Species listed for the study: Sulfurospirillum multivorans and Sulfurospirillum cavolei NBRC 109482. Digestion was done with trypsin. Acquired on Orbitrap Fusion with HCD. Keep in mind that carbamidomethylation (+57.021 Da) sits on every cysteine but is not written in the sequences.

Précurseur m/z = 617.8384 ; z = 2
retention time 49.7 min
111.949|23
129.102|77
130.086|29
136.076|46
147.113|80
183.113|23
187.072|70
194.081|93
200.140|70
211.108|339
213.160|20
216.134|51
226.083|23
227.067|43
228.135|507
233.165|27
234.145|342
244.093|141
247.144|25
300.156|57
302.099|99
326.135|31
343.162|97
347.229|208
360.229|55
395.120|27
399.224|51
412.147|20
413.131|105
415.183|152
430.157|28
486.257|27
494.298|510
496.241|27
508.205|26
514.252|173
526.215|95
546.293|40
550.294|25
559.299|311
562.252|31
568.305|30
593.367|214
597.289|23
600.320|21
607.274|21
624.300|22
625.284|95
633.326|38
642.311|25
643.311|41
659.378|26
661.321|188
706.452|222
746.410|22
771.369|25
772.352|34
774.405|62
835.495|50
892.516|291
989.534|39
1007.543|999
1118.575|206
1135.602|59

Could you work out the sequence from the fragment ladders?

With m/z 617.8384 and charge 2+, the precursor has a neutral mass of 1233.662 Da.

y series | from C-terminus | start H2O + H+ (19.018):
y1 147.113: +128.095 = K
y2 234.145: +87.032 = S
y3 347.229: +113.084 = L/I
y4 494.298: +147.069 = F
y5 593.367: +99.069 = V
y6 706.452: +113.085 = L/I
y7 835.495: +129.043 = E
y8 892.516: +57.021 = G
y9 1007.543: +115.027 = D
y10 1135.602: +128.059 = Q
Last y ion to whole peptide (MH+): 99.07 = V

b ladder, read from the N-terminal end, beginning with a proton (1.007):
b2 228.135: +227.128 = perhaps A + R, or L/I + N, or Q + V (order unknown)
b3 343.162: +115.027 = D
b(n) 642.311: +299.149 = perhaps L/I + W (order unknown)

Peptide match VQDGELVFISK; calc. mass 1233.661 Da. These steps cannot tell L from I.

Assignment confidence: high
Marked peaks: 147.113 = y1 +K | 234.145 = y2 +S | 347.229 = y3 +I | 494.298 = y4 +F | 593.367 = y5 +V | 706.452 = y6 +L | 835.495 = y7 +E | 892.516 = y8 +G | 1007.543 = y9 +D | 1135.602 = y10 +Q | 568.305 = y10 2+ | 228.135 = b2 +VQ | 343.162 = b3 +D | 642.311 = b6 +GEL | 129.102 = y1-H2O | 130.086 = y1-NH3 | 216.134 = y2-H2O | 989.534 = y9-H2O | 1118.575 = y10-NH3 | 559.299 = y10-H2O 2+ | 211.108 = b2-NH3 | 326.135 = b3-NH3 | 624.300 = b6-H2O | 625.284 = b6-NH3 | 200.140 = a2 | 187.072 = internal-GE | 213.160 = internal-LV | 244.093 = internal-QD | 247.144 = internal-VF | 300.156 = internal-GEL | 302.099 = internal-DGE | 360.229 = internal-LVF | 399.224 = internal-GELV | 415.183 = internal-DGEL | 430.157 = internal-QDGE